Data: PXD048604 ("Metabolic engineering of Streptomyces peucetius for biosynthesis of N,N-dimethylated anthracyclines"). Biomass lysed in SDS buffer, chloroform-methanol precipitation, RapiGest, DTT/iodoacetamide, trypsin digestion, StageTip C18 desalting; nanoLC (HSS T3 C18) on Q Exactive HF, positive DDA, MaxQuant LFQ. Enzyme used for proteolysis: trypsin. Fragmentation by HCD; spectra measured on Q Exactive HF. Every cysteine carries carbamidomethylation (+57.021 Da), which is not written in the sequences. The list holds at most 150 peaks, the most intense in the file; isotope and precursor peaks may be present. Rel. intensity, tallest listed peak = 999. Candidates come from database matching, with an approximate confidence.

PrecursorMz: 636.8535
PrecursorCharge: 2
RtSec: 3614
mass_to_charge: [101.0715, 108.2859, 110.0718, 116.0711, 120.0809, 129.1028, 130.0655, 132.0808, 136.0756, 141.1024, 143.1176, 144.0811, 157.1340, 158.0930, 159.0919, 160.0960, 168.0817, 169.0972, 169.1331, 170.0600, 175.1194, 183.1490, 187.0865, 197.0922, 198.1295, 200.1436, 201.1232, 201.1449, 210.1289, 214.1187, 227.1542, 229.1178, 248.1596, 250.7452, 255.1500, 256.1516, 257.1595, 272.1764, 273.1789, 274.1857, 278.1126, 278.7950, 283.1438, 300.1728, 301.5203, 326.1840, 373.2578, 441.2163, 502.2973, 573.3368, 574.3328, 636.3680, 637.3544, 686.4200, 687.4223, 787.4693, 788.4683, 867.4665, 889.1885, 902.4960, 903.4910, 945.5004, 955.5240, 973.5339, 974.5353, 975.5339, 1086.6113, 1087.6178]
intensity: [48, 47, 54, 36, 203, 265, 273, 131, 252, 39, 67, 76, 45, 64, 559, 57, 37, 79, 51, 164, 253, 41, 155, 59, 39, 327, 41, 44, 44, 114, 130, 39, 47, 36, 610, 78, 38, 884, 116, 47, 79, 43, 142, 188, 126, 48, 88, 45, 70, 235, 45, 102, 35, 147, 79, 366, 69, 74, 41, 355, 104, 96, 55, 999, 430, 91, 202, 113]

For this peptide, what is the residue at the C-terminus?
R (arginine).

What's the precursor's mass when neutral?
1271.692 Da [(m/z − 1.00728) × 2].

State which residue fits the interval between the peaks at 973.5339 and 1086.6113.
With a residue mass of 113.0841, leucine or isoleucine (L/I) matches the gap of 113.0774.

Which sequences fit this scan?
WLADTLAEVVR
Confidence in the match: secure

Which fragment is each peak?
175.1194: y1+; 274.1857: y2+; 373.2578: y3+; 502.2973: y4+; 573.3368: y5+; 686.4200: y6+; 787.4693: y7+; 902.4960: y8+; 973.5339: y9+; 1086.6113: y10+; 300.1728: b2+; 158.0930: y1-NH3+; 257.1595: y2-NH3+; 955.5240: y9-H2O+; 272.1764: a2+; 201.1232: internal EV-CO; 229.1178: internal EV; 159.0919: Imm-W; 160.0960: Imm-W 13C; 273.1789: a2+ 13C; 687.4223: y6+ 13C; 788.4683: y7+ 13C; 974.5353: y9+ 13C; 975.5339: y9+ 13C2; 1087.6178: y10+ 13C